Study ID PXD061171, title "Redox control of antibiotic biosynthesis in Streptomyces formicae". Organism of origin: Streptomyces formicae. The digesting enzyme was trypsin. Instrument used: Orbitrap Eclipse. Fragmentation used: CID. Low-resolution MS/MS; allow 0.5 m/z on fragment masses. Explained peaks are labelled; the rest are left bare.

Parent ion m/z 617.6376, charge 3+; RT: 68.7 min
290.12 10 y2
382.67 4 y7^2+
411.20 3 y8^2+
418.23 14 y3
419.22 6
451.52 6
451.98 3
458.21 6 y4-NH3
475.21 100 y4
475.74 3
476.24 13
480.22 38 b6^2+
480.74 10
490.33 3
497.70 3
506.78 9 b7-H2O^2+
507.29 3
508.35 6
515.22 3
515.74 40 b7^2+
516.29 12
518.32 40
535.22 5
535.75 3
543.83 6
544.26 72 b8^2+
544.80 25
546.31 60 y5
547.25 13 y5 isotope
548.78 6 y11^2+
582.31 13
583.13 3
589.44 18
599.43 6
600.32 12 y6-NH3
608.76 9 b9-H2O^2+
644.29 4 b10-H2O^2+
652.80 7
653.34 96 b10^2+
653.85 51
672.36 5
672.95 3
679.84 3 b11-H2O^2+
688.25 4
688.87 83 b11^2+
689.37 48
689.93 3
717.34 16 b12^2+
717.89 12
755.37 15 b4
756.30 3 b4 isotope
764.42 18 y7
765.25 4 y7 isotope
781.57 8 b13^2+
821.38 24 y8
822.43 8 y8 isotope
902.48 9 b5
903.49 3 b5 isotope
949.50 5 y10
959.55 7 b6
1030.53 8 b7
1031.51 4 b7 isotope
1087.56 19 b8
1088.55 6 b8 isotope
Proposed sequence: [TMTpro]-YGTEFGAGFAAGQDR (confidence 0.99)
Modifications: a TMTpro tag on the N-terminus; Elemental formula: C76[13C]7H120N20[15N]2O26; Precursor error: -0.5 ppm; Matched intensity: 70%